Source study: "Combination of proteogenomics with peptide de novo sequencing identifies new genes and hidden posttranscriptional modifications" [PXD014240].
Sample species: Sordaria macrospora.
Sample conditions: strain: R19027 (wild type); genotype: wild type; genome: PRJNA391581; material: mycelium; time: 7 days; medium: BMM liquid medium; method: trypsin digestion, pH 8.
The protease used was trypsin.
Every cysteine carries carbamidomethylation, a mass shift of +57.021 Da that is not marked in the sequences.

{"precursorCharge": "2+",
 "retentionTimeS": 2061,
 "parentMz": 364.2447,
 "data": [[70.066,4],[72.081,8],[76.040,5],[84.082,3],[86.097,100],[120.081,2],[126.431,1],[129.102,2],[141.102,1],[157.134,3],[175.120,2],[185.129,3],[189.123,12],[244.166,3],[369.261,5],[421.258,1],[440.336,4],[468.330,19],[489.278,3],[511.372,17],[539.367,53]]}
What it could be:
#1 RVLVALG (prob. 0.98)
Modified residues: none; Formula: C33H62N10O8; Mass error: -0.5 ppm; Bonds covered: 4 of 6; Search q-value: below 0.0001; From protein: Heterokaryon incompatibility domain-containing protein (SMACR_08522, A0A8S8ZHQ2); Location: 852-858; Precursor neutral mass: 726.475 Da
Peak annotations: 72.081: imm(V) | 76.040: y1 | 86.097: imm(L/I) | 157.134: int(AL-CO) | 185.129: int(AL) | 189.123: y2 | 369.261: b3 | 440.336: a4 | 468.330: b4 | 511.372: a5 | 539.367: b5